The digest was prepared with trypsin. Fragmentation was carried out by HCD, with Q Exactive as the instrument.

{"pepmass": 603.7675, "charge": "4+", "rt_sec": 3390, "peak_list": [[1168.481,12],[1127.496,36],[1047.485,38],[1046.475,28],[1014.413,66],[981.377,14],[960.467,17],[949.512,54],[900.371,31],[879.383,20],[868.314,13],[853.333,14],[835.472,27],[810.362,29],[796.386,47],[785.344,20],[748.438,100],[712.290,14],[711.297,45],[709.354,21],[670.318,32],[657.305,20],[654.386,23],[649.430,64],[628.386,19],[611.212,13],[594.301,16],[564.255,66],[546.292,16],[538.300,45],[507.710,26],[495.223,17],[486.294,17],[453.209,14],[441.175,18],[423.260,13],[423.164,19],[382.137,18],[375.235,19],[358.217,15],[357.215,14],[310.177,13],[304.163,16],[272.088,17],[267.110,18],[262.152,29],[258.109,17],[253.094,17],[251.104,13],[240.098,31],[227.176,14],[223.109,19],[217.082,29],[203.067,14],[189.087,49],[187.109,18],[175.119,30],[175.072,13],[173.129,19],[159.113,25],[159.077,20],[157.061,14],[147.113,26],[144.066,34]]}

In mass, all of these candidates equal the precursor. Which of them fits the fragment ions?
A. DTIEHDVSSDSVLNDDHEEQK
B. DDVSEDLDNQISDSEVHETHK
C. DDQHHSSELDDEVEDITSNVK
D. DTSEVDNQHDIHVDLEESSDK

Answer: A

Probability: 99%
Fragment ions: 1014.413 y8; 564.255 y9 2+; 189.087 a2; 711.297 b6; 1127.496 y9; 670.318 y5; 900.371 y7; 217.082 b2; 810.362 b7; 147.113 y1; 507.710 y8 2+; 785.344 y6; 657.305 y11 2+; 879.383 b8-H2O; 382.137 int(EHD); 495.223 int(IEHD); 1168.481 b11-H2O